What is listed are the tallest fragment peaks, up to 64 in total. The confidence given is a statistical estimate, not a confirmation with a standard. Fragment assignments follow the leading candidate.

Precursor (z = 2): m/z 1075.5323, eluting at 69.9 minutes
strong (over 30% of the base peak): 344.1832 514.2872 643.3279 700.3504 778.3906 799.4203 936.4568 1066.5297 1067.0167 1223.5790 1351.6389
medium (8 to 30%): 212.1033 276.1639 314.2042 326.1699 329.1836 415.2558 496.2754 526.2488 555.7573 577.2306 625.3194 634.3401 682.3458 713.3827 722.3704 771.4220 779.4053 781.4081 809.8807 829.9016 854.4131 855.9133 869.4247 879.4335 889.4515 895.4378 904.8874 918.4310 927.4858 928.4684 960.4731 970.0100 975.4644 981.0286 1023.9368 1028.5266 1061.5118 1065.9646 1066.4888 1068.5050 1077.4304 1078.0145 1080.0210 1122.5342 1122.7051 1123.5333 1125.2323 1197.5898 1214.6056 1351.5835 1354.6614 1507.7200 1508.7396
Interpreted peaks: y2 276.1639; b3-H2O 326.1699; int. VQT 329.1836; b3 344.1832; b5-H2O 496.2754; b5 514.2872; b6-H2O 625.3194; y5 634.3401; b6 643.3279; b7-H2O 682.3458; b7 700.3504; a8 771.4220; y7 778.3906; b8-H2O 781.4081; b8 799.4203; y15-H2O^2 809.8807; y16^2 854.4131; y8 879.4335; y17-NH3^2 895.4378; y9-H2O 918.4310; b9 927.4858; y9 936.4568; y18^2 960.4731; b10 1028.5266; p-H2O^2 1066.5297; p-NH3^2 1067.0167; y10 1122.5342; b11-NH3 1197.5898; b11 1214.6056; y11 1223.5790; y12 1351.6389; b13-H2O 1354.6614; y14 1507.7200
Leading candidate: ETLVAEGVQTWGTGSNMITR
P(correct): 0.99
Runners-up: none
PTMs: none
Formula: C91H148N26O32S
Explained intensity: 69%
Cleavages seen: 14 of 19
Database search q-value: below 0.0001
Precursor neutral mass: 2149.050 Da
Residues whose order the peaks leave open: E1-T2, G14-S15, N16-I18, T19-R20

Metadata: The origin of the sample is Adineta vaga. Sample details: material: whole animal soluble protein extract. Proteins were digested with trypsin. The experiment used timsTOF Pro as its mass spectrometer.